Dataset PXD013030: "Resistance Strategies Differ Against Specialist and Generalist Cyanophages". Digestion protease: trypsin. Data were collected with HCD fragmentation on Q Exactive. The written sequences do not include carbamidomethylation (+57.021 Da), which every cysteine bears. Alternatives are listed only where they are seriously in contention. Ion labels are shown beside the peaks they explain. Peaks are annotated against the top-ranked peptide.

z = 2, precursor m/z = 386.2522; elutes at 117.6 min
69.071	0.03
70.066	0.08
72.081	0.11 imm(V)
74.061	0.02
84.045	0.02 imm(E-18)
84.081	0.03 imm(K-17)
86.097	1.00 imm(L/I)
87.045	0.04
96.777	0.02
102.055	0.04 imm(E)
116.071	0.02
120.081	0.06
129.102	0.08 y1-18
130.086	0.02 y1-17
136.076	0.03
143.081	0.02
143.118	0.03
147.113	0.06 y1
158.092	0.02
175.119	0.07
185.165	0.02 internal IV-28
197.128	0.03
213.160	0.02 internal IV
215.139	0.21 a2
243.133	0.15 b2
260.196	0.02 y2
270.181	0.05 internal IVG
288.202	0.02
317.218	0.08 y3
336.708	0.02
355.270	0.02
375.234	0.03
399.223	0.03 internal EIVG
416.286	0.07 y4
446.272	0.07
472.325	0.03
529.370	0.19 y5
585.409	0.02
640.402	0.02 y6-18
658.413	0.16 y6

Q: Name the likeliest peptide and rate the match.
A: IEIVGIK
Confidence in the match: 99%
Also possible: none close